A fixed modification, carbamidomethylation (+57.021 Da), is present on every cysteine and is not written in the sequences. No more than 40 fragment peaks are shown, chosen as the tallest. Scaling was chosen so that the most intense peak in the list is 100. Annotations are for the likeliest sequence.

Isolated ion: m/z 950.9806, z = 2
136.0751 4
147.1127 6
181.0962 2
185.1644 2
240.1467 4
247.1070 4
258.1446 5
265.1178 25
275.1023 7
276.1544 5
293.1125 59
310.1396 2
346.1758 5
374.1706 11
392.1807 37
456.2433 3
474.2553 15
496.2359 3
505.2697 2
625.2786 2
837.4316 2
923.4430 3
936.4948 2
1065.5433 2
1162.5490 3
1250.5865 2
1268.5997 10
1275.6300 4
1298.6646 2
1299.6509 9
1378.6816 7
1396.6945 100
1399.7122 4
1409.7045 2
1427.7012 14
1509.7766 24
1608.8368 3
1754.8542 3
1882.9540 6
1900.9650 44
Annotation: y12 at 1396.6945, y13 +L at 1509.7766, y14 +V at 1608.8368, b2 +YE at 293.1125, b3 +V at 392.1807, b4 +L at 505.2697, y12-H2O at 1378.6816, b2-H2O at 275.1023, b3-H2O at 374.1706, a2 at 265.1178, int(PFT) at 346.1758, imm Y at 136.0751
Rank 1: YEVLSQQPFTLDHAPR, tentative
Precursor neutral mass: 1899.947 Da

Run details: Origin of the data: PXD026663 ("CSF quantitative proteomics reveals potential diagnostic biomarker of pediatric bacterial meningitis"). Sample source (organism): Homo sapiens. Label-free proteomics of cerebrospinal fluid from children with bacterial meningitis, viral meningitis and non-infected hospital controls. The aim is to find proteins that distinguish bacterial meningitis from the other groups as diagnostic biomarkers. Digestion protease: trypsin. MS/MS acquired on Q Exactive. The software merged each recognised isotope cluster into one peak at charge 1.